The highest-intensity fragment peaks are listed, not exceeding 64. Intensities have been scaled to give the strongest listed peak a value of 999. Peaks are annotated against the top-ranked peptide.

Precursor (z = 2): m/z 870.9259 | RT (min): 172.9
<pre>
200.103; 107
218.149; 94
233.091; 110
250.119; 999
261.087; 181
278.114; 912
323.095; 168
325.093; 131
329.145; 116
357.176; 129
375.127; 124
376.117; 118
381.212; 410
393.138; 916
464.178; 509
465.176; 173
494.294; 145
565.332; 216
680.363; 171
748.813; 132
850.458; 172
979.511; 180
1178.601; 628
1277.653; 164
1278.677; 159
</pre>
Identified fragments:
a2+ 250.119
b3+ 393.138
b2+ 278.114
y11+ 1178.601
b4+ 464.178
y3+ 381.212
y5+ 565.332
b2-NH3+ 261.087
y9+ 979.511
y8+ 850.458
y6+ 680.363
y12+ 1277.653
y4+ 494.294
internal-DAVA 357.176
b3-H2O+ 375.127
b3-NH3+ 376.117
internal-AQE 329.145
internal-AQ 200.103
y2+ 218.149
Matches:
#1 NYDAVAQEAVDAIYAK | 0.99
Theoretical neutral mass: 1739.8366 Da
Error: +0.4 ppm
Observed mass: 1739.837 Da
Residues the ladder does not order: N1-Y2, A6-Q7, A9-V10, A15-K16

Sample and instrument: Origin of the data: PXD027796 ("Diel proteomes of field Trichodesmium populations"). Protease for the digest: trypsin. Spectrometer: Q Exactive HF.